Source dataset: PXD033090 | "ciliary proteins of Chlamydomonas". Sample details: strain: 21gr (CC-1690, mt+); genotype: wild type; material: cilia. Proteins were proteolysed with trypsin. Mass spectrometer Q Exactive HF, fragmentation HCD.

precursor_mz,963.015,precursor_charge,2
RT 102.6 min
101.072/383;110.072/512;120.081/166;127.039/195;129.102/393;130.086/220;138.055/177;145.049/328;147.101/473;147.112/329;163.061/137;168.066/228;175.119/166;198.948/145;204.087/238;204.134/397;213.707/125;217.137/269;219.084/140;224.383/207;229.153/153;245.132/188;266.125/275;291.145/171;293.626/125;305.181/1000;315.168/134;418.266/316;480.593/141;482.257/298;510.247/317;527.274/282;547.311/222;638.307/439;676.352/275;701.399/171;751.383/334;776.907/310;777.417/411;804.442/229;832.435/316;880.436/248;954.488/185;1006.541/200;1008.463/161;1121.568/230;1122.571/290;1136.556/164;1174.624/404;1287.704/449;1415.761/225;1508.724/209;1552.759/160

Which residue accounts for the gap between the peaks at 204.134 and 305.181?
They sit 101.047 apart, and that matches threonine (T) (residue mass 101.048).

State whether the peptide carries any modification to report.
No modification to report.

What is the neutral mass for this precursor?
It is 1924.015 Da, since (m/z − 1.00728) × 2 gives that value.

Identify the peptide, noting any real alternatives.
IMQHQIEQLKEEITGK - almost certain

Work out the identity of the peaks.
y3 = 305.181; immonium H = 110.072; y11 = 1287.704; b5 = 638.307; y10 = 1174.624; y2 = 204.134; y1-H2O = 129.102; immonium Q = 101.072; b6 = 751.383; y1 = 147.112; b4 = 510.247; y14-NH3^2 = 832.435; y4 = 418.266; y13^2 = 776.907; b9 13C = 1122.571; int QH = 266.125; y6 = 676.352; a2 = 217.137; b7 = 880.436; b9 = 1121.568; y7 = 804.442; y12 = 1415.761; y5 = 547.311; y1-NH3 = 130.086; b2 = 245.132; prec-NH3^2 = 954.488

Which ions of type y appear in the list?
y1, y2, y3, y4, y5, y6, y7, y10, y11, y12 and y13.

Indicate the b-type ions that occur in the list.
b2, b4, b5, b6, b7 and b9.